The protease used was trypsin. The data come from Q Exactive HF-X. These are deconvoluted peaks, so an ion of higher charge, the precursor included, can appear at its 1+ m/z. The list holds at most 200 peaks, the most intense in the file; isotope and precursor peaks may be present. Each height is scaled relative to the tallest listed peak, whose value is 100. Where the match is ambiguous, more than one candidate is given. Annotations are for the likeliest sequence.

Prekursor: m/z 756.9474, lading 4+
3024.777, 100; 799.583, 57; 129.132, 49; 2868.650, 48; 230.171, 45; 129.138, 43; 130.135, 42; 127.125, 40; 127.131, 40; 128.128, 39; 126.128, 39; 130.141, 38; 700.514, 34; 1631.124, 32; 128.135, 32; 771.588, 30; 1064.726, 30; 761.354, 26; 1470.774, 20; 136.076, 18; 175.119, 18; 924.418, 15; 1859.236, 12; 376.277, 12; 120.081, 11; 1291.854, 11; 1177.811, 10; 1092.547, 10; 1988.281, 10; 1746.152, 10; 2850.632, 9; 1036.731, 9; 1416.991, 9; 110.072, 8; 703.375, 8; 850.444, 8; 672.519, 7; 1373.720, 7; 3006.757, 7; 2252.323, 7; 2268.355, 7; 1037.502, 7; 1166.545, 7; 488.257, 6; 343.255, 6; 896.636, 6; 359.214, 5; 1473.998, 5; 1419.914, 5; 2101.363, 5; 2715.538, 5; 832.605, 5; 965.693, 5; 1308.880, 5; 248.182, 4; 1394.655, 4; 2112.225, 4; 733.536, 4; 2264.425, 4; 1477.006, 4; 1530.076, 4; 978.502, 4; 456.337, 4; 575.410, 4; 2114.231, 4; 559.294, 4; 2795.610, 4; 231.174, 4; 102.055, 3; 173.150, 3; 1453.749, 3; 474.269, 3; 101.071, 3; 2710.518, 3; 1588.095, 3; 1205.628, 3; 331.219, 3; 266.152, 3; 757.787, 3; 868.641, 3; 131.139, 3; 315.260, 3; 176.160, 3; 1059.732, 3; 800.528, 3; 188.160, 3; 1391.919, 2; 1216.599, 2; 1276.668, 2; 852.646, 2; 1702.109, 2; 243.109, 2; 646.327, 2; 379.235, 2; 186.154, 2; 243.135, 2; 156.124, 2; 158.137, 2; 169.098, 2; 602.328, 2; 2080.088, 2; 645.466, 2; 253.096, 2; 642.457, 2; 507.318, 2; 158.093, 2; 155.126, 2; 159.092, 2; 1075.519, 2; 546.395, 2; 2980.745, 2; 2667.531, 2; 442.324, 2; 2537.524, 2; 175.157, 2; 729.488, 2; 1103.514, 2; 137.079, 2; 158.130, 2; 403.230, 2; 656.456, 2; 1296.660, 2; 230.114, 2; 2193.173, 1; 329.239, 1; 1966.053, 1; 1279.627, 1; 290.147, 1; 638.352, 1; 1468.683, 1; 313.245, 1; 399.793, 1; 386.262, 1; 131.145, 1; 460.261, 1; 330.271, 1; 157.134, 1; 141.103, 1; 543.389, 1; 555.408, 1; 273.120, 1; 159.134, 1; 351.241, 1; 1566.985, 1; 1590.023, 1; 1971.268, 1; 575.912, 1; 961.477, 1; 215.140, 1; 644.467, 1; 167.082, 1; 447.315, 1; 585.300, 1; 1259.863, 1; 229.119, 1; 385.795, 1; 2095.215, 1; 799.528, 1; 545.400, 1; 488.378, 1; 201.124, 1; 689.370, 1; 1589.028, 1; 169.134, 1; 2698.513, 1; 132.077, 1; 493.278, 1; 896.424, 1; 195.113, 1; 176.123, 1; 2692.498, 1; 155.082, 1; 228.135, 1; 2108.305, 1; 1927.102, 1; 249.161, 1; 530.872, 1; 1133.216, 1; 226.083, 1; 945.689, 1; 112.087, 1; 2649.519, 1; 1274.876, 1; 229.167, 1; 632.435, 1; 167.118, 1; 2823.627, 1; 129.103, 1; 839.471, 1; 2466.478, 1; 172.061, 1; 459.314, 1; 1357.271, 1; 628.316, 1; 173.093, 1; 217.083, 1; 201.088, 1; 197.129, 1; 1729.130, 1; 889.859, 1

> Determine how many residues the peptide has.
18 amino acid residues.

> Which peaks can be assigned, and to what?
102.055 [Imm-E]; 126.128 [reporter]; 127.125 [reporter]; 127.131 [reporter]; 128.128 [reporter]; 128.135 [reporter]; 129.132 [reporter]; 129.138 [reporter]; 130.135 [reporter]; 130.141 [reporter]; 131.139 [reporter]; 131.145 [reporter]; 136.076 [Imm-Y]; 137.079 [Imm-Y isotope]; 230.171 [intact tag]; 231.174 [intact tag isotope]; 331.219 [a1]; 359.214 [b1]; 376.277 [y1]; 460.261 [a2]; 488.257 [b2]; 559.294 [b3]; 628.316 [b4-H2O]; 646.327 [b4]; 733.536 [y2]; 761.354 [b5]; 832.605 [y3]; 896.424 [a6]; 924.418 [b6]; 945.689 [y4]; 1037.502 [b7]; 1059.732 [y5]; 1166.545 [b8]; 1279.627 [b9]; 1394.655 [b10]; 1416.991 [y6]; 1530.076 [y7]; 1631.124 [y8]; 1729.130 [y9-NH3]; 1746.152 [y9]; 1859.236 [y10]; 1966.053 [b13]; 1971.268 [y11-NH3]; 1988.281 [y11]; 2080.088 [b14]; 2101.363 [y12]; 2193.173 [b15]; 2264.425 [y13]; 2466.478 [y15]; 2537.524 [y16]; 2649.519 [b17]; 3024.777 [precursor]

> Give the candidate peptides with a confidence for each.
#1 (tmt)-EEASDYLELDTIK(tmt)NLVK(tmt)K(tmt) - 99%

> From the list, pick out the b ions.
b1, b2, b3, b4, b5, b6, b7, b8, b9, b10, b13, b14, b15 and b17.

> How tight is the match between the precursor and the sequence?
Calculated m/z: 756.9464; error: +1.3 ppm.